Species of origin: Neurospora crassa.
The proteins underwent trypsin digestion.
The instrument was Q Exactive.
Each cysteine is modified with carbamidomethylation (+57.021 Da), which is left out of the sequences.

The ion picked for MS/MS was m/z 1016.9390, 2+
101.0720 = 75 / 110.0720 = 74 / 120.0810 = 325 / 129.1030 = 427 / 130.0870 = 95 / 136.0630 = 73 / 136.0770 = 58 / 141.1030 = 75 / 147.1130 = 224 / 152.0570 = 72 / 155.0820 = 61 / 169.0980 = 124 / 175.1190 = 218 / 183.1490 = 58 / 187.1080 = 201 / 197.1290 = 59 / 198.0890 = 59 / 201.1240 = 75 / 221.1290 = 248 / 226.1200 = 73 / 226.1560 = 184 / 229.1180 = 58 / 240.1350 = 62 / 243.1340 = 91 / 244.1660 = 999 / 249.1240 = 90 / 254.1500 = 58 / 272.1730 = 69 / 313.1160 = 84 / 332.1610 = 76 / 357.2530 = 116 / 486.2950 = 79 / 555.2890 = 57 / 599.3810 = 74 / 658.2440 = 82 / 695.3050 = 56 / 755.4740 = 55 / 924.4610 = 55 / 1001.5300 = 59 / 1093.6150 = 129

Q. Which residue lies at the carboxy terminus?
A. K, lysine.

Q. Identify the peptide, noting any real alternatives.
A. TFT[+79.9663]NDNMQMDGVIEIPK 90%; alternatively T[+79.9663]FTNDNMQMDGVIEIPK 5%
The fragments leave the site open.

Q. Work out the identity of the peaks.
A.
147.1130 → y_1
244.1660 → y_2
357.2530 → y_3
486.2950 → y_4
599.3810 → y_5
755.4740 → y_7
1001.5300 → y_9
249.1240 → b_2
129.1030 → y_1-H2O
130.0870 → y_1-NH3
226.1560 → y_2-H2O
332.1610 → b_3-H3PO4
221.1290 → a_2
243.1340 → IE internal
101.0720 → imm. Q
120.0810 → imm. F